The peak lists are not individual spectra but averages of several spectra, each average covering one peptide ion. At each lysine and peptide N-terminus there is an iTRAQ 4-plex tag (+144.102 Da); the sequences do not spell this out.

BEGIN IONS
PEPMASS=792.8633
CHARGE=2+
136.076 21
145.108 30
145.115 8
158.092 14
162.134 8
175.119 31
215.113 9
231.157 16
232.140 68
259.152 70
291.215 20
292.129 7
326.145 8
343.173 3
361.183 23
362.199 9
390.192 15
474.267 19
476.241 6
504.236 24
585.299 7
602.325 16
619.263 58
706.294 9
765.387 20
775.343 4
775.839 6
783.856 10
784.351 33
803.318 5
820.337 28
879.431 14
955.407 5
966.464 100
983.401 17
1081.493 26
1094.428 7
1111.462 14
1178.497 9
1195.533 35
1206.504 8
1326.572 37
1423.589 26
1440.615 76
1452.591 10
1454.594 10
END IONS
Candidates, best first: {"NMNDSNYQIEGR": 0.99}
Modifications: only the fixed ones
Chemical formula: C61[13C]3H101N20[15N]O24S
Intensity explained: 82%
Cleavages seen: 11 of 11
Marked peaks:
y1 +R	175.119
y2 +G	232.140
y3 +E	361.183
y4 +I	474.267
y5 +Q	602.325
y6 +Y	765.387
y7 +N	879.431
y8 +S	966.464
y9 +D	1081.493
y10 +N	1195.533
y11 +M	1326.572
b1 +N	259.152
b2 +M	390.192
b3 +N	504.236
b4 +D	619.263
b5 +S	706.294
b6 +N	820.337
b7 +Y	983.401
b8 +Q	1111.462
y1-NH3	158.092
y2-NH3	215.113
y3-H2O	343.173
y5-NH3	585.299
y10-NH3	1178.497
b6-NH3	803.318
b8-NH3	1094.428
a1	231.157
a2	362.199
a3	476.241
a7	955.407
p-H2O++	783.856
p-NH3++	784.351
internal-YQ	292.129
imm. Y	136.076
intact tag	145.108

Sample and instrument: The sample was taken from Plasmodium falciparum. Fragment ions were generated by HCD.